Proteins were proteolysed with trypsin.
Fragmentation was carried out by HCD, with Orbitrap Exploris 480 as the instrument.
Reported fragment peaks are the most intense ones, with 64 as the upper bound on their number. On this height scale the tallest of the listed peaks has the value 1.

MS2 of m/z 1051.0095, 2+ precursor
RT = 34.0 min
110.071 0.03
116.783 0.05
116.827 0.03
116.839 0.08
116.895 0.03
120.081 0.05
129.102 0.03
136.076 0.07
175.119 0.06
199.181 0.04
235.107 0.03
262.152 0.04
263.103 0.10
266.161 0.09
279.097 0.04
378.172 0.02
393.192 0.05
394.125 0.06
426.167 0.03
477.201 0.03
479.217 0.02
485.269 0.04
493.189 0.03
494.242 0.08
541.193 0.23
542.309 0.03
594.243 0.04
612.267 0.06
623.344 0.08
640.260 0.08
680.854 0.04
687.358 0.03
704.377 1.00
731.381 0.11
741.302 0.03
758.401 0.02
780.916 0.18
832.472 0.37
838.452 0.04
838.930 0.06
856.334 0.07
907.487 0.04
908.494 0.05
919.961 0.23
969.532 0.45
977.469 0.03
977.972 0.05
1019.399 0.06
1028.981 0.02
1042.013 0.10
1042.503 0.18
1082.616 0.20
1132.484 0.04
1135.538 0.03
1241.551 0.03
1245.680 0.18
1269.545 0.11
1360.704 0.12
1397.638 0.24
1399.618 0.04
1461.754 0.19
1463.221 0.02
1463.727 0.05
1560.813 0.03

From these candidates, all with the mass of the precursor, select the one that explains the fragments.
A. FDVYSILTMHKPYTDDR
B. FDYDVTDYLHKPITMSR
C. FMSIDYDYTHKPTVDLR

B - FDYDVTDYLHKPITMSR.

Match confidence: 99%
Fragment matches:
m/z 110.07: immonium H
m/z 120.08: immonium F
m/z 136.08: immonium Y
m/z 175.12: y1
m/z 235.11: a2
m/z 262.15: y2
m/z 263.10: b2
m/z 266.16: internal-HK
m/z 279.10: internal-DY
m/z 393.19: y3
m/z 394.13: internal-DYD
m/z 426.17: b3
m/z 479.22: internal-YDVT
m/z 485.27: y8^2+
m/z 494.24: y4
m/z 541.19: b4
m/z 542.31: internal-YLHK
m/z 612.27: a5
m/z 623.34: y10^2+
m/z 640.26: b5
m/z 680.85: y11^2+
m/z 704.38: y6
m/z 731.38: y12^2+
m/z 780.92: y13^2+
m/z 832.47: y7
m/z 856.33: b7
m/z 919.96: y15^2+
m/z 969.53: y8
m/z 977.47: y16^2+
m/z 977.97: y16^2+ isotope
m/z 1019.40: b8
m/z 1042.50: p-NH3^2+
m/z 1082.62: y9
m/z 1132.48: b9
m/z 1241.55: a10
m/z 1245.68: y10
m/z 1269.55: b10
m/z 1360.70: y11
m/z 1397.64: b11
m/z 1461.75: y12
m/z 1560.81: y13